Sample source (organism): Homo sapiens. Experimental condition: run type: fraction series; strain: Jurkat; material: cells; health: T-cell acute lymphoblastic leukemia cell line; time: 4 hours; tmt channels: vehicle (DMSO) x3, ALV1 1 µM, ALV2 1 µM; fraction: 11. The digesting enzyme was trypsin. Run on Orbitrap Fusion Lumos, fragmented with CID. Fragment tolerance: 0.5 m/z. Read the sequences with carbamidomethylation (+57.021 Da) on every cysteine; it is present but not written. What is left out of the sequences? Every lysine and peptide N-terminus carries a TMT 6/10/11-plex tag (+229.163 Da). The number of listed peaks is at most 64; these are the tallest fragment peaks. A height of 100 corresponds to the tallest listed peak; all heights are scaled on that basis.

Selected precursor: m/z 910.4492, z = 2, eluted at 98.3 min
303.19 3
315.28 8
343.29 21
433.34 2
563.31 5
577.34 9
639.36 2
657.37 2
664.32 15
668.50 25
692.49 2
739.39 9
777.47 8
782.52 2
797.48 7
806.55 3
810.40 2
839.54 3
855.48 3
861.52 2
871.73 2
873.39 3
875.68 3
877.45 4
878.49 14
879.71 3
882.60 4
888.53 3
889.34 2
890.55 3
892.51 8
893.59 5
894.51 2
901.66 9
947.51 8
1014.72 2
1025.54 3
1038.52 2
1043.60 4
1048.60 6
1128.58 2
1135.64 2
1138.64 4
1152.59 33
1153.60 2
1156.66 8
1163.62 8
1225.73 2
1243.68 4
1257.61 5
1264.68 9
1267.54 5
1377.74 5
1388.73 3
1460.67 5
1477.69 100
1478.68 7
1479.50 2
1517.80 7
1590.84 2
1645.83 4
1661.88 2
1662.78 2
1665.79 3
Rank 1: IPIDNMTNEMEQR [0.99]
Modified residues: only the fixed ones | Theoretical neutral mass: 1818.8807 Da | Cleavages seen: 10 of 12 | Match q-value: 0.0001 | Protein: Integrator complex subunit 7 (INTS7, Q9NVH2) | Position in protein: 868-880 | Stretches of unproven order: P2-I3, M6-T7
Annotated peaks:
- 303.19: y2
- 563.31: y4
- 692.49: y5
- 1038.52: y8
- 1152.59: y9
- 1267.54: y10
- 1477.69: y12
- 739.39: y12++
- 343.29: b1
- 668.50: b4
- 782.52: b5
- 1014.72: b7
- 1128.58: b8
- 1257.61: b9
- 1388.73: b10
- 1517.80: b11
- 1645.83: b12
- 1460.67: y12-NH3
- 315.28: a1
- 901.66: precursor-H2O++
- 1153.60: y9 isotope
- 1478.68: y12 isotope